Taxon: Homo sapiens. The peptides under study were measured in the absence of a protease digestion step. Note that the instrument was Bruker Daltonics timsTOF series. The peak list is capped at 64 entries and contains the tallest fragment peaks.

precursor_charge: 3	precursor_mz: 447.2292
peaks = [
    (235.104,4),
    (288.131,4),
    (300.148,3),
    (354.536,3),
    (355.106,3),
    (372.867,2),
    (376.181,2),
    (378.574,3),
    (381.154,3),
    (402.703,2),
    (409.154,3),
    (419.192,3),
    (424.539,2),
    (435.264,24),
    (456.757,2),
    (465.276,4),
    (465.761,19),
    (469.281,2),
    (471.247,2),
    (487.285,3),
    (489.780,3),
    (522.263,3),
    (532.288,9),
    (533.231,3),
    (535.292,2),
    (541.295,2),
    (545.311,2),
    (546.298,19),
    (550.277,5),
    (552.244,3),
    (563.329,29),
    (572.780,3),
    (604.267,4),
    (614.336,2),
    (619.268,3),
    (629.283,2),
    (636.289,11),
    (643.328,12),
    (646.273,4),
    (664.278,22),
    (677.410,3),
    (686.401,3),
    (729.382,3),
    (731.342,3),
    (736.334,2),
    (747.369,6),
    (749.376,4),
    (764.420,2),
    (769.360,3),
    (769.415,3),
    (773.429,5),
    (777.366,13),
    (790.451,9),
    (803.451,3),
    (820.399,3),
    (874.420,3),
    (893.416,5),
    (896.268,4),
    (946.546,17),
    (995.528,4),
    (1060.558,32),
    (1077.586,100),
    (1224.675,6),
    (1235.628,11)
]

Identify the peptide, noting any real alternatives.
DFMRNLQLRF, confident

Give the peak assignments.
a2: 235.10
y3: 435.26
y7-NH3++: 465.28
y4-H2O: 545.31
y4-NH3: 546.30
y4: 563.33
a5: 636.29
b5-H2O: 646.27
b5: 664.28
a6: 749.38
y6-NH3: 773.43
b6: 777.37
y6: 790.45
y7: 946.55
y8-NH3: 1060.56
y8: 1077.59
y9: 1224.68

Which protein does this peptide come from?
Unconventional myosin-Ig (MYO1G, B0I1T2), residues 24 to 33.